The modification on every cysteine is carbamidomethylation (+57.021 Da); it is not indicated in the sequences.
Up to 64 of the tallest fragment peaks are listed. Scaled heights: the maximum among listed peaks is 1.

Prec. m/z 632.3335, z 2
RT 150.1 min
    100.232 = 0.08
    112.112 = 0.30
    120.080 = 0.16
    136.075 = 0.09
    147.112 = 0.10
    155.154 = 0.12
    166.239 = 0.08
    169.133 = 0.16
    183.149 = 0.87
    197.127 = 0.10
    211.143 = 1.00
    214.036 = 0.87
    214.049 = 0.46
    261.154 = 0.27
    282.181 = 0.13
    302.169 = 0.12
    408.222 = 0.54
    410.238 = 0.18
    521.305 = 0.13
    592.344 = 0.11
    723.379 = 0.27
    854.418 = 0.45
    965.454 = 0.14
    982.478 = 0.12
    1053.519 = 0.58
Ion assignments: 147.112 is y1 +K; 261.154 is y3 +GG; 408.222 is y4 +F; 521.305 is y5 +I; 592.344 is y6 +A; 723.379 is y7 +M; 854.418 is y8 +M; 982.478 is y9 +Q; 1053.519 is y10 +A; 211.143 is b2 +[+26.0157]-IA; 282.181 is b3 +A; 410.238 is b4 +Q; 965.454 is y9-NH3; 112.112 is a1; 183.149 is a2; 120.080 is imm. F
Top hit: [+26.0157]-IAAQMMAIFGGK
How sure: probable
Bonds covered: 9 of 11 | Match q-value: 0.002

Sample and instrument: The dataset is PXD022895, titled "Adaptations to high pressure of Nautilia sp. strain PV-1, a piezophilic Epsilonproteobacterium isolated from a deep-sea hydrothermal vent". Sample source (organism): Nautilia sp. PV-1. The sample: strain: PV-1; material: cells; genome: NZ_CP026530. Proteins were subjected to digestion with trypsin. Instrument: Q Exactive HF.